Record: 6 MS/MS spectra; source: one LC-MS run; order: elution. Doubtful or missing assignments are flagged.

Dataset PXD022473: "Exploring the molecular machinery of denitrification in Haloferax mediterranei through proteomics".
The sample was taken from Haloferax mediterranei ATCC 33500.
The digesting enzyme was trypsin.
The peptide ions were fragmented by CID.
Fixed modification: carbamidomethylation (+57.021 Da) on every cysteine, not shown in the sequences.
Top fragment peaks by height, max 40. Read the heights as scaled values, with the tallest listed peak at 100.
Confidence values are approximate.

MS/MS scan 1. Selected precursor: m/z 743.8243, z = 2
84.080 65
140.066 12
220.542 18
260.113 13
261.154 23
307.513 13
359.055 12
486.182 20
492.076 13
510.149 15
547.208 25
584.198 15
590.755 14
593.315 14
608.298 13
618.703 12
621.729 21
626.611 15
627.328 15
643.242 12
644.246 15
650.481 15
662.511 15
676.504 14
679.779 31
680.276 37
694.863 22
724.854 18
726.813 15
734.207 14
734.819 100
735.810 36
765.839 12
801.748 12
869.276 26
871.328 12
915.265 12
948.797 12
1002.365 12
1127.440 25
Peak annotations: none made
Top hit: none found

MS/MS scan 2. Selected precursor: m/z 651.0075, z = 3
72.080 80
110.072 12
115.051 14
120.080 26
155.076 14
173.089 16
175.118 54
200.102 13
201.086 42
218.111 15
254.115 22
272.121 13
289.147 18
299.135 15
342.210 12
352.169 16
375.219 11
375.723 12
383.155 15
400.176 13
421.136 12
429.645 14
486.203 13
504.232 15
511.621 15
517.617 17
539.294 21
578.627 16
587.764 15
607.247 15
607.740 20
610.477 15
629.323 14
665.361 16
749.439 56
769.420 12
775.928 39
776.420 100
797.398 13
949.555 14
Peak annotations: 175.118 is y1, 539.294 is y4, 749.439 is y6, 375.219 is y6++, 949.555 is y8, 776.420 is y14++, 201.086 is b2, 272.121 is b3, 400.176 is b4, 254.115 is b3-H2O, 383.155 is b4-NH3, 173.089 is a2, 200.102 is int. AQ, 72.080 is imm V, 110.072 is imm H
Top hit: EAAQPAGN(+0.98)YVTVPLNIHR, about even or EAAQ(+0.98)PAGNYVTVPLNIHR, less likely

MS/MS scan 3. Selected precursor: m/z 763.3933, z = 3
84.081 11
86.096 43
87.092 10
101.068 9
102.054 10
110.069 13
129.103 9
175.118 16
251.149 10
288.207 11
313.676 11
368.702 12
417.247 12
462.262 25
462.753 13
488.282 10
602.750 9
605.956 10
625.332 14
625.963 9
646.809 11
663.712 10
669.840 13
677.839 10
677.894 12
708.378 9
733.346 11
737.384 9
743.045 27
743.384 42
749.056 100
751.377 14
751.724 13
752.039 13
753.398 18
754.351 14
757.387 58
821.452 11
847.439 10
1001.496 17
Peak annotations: 175.118 is y1, 288.207 is y2, 417.247 is y3, 488.282 is y4, 625.332 is y5, 753.398 is y6, 462.262 is y8++, 669.840 is y11++, 847.439 is y14++, 708.378 is b6, 821.452 is b7, 102.054 is a1, 757.387 is prec-H2O+++, 86.096 is imm L/I, 110.069 is imm H
Top hit: ETINHLLEK(+43.01)EDGIQHAEIR, highly likely

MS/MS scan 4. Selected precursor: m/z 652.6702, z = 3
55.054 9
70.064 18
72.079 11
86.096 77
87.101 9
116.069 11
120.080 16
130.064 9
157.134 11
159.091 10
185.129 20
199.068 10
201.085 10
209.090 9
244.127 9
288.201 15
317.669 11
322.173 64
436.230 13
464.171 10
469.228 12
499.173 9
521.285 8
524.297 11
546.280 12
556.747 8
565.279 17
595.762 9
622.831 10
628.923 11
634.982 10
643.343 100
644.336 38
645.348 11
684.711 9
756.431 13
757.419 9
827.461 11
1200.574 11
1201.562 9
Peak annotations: 288.201 is y2, 546.280 is y4, 643.343 is y5, 322.173 is y5++, 827.461 is y7, 185.129 is b2, 756.431 is b7, 436.230 is b8++, 565.279 is b10++, 1200.574 is b11, 157.134 is a2, 469.228 is int. LPEE, 70.064 is imm P, 86.096 is imm L/I, 87.101 is imm L/I iso1
Top hit: ALATK(+43.01)IDDEEALPEELR, more likely than not

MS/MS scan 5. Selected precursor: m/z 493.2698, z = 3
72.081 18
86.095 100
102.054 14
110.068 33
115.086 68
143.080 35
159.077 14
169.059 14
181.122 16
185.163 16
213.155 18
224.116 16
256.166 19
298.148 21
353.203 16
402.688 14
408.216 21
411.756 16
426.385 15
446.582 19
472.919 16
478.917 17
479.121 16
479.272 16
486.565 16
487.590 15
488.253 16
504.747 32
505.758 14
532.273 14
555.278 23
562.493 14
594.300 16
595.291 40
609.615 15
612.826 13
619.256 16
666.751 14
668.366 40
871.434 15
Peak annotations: 595.291 is y5, 298.148 is y5++, 871.434 is y7, 504.747 is y8++, 555.278 is y9++, 408.216 is y10+++, 668.366 is y11++, 143.080 is b1, 256.166 is b2, 115.086 is a1, 487.590 is prec-NH3+++, 72.081 is imm V, 86.095 is imm L/I, 110.068 is imm H
Top hit: (+43.01)-VILTHLYPHADR, highly likely

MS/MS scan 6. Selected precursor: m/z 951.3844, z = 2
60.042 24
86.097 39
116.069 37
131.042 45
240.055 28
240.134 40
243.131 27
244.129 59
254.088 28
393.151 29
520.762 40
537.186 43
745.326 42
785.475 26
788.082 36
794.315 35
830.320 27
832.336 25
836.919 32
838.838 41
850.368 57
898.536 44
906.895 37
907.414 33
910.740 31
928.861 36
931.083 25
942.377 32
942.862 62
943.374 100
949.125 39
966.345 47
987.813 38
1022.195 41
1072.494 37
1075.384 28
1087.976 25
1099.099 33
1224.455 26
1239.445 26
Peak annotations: 244.129 is y2, 1224.455 is y10, 942.377 is prec-H2O++, 942.862 is prec-NH3++, 86.097 is imm L/I
Top hit: SDIFSQLMDYAGYEPQ and a calcium ion in place of two protons (+37.947 Da), position not fixed by the fragments, about even